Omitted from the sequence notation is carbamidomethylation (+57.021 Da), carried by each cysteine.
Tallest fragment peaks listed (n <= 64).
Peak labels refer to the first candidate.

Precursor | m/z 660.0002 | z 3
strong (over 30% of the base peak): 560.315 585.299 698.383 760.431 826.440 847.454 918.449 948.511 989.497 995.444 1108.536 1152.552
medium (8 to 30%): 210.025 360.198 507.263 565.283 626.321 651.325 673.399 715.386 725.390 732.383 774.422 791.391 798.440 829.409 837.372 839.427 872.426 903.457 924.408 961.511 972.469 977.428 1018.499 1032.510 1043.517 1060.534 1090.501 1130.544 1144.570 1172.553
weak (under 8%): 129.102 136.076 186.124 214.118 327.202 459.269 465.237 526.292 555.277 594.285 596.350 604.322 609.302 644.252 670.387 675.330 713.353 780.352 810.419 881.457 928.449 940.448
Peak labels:
- 604.322: y5
- 732.383: y6 +Q
- 918.449: y8 +AD
- 1152.552: y10 +YA
- 585.299: b5
- 698.383: b6 +L
- 826.440: b7 +Q
- 989.497: b8 +Y
- 1060.534: b9 +A
- 129.102: y1-H2O
- 829.409: y7-H2O
- 972.469: b8-NH3
- 1043.517: b9-NH3
- 670.387: a6
- 798.440: a7
- 961.511: a8
- 136.076: imm. Y
ID: LRDAELQYAADQEEAKK
Conf.: fairly confident
Modified residues: none
Chemical formula: C84H136N24O31
Calculated monoisotopic mass: 1976.9803 Da
Cleavages seen: 7 of 16
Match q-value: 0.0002

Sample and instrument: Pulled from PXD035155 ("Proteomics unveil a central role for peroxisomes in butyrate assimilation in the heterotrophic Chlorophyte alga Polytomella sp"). Sample origin: Polytomella sp. SAG 198.80. Experimental condition: strain: SAG 198.80; material: cells; medium: HBP medium with butyrate (1 gC/L); time: exponential growth phase. Digested with trypsin. Recorded on Q Exactive HF.